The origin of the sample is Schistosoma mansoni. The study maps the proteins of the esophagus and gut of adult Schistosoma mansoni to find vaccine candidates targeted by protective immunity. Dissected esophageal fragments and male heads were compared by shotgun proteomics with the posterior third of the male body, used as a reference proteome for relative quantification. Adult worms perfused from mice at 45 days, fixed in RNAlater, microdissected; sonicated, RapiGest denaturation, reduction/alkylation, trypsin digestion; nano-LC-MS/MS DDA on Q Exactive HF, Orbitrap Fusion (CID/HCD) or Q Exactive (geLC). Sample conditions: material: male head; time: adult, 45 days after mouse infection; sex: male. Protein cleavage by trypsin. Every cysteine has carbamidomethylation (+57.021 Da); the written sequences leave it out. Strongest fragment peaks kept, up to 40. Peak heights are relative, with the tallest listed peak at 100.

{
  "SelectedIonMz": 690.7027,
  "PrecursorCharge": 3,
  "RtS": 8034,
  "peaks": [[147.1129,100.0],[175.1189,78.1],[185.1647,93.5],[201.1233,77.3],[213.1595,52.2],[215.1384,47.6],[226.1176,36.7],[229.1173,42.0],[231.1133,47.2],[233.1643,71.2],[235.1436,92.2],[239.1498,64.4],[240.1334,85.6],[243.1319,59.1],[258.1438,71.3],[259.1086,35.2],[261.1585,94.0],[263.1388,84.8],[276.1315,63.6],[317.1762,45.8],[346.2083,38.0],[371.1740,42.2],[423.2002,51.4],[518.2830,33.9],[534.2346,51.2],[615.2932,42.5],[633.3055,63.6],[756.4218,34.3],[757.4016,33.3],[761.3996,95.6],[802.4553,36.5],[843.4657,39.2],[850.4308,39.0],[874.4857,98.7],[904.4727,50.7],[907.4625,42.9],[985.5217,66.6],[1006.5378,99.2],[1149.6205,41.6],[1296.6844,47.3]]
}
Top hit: QKLEFQFFQIKDELEK (confidence 0.99)
Modified residues: none | Molecular formula: C97H148N22O28 | Calculated mass: 2069.0833 Da | Precursor error: +1.4 ppm | Bond coverage: 8 of 15 | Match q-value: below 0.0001 | Protein's organism: Schistosoma mansoni | Stretches of unproven order: Q1-K2, L3-Q6, F8-Q9, E13-E15
What each peak is:
y1	147.1129
b2-H2O	239.1498
b2-NH3	240.1334
y2-H2O	258.1438
internal FQF	423.2002
y4	518.2830
y5-H2O	615.2932
y5	633.3055
b6-NH3	757.4016
y6	761.3996
y7	874.4857
b7-NH3	904.4727
y14++	907.4625
y8-NH3	985.5217
y9	1149.6205
y10	1296.6844